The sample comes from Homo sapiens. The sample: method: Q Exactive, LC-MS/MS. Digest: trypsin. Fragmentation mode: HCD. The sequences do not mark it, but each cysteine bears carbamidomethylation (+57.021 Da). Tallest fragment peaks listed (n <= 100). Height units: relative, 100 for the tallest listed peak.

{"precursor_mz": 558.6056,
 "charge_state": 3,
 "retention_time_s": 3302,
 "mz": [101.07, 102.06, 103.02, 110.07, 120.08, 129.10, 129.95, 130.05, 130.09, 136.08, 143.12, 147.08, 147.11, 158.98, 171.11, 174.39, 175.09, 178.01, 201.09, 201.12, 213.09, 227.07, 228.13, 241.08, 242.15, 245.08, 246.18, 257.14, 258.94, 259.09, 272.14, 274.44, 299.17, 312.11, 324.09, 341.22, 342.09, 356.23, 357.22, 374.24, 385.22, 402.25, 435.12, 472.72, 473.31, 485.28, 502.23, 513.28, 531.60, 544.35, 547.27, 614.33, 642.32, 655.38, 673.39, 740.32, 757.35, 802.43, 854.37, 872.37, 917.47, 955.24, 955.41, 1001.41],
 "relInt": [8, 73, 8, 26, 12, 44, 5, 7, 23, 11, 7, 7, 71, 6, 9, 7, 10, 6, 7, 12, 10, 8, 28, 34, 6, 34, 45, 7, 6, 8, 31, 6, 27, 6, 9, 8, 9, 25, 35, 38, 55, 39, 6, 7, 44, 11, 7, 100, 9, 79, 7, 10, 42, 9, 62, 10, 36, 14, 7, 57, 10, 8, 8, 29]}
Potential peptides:
#1 RDIQEN[Deamidated]DEEAVQVK 99%
Mods: deamidation on N6; Elemental formula: C68H112N20O29; Monoisotopic mass: 1672.7904 Da; Mass error: +2.7 ppm; Bond coverage: 12 of 13; Order not shown by the fragments: R1-D2
Ions assigned:
mz,ion
101.07,immonium Q
102.06,immonium E
129.10,y1-H2O
130.09,y1-NH3
143.12,internal-AV-CO
147.11,y1
171.11,internal-AV
201.09,internal-EA
227.07,internal-EN[Deamidated]-H2O
228.13,internal-VQ
241.08,internal-EE-H2O
242.15,internal-IQ
245.08,internal-EN[Deamidated]
246.18,y2
257.14,b4 2+
259.09,internal-EE
272.14,b2
299.17,internal-AVQ
356.23,y3-H2O
357.22,a3
374.24,y3
385.22,b3
473.31,y4
485.28,a4
513.28,b4
544.35,y5
614.33,a5
642.32,b5
655.38,y6-H2O
673.39,y6
740.32,b6-NH3
757.35,b6
802.43,y7
854.37,b7-H2O
872.37,b7
917.47,y8
1001.41,b8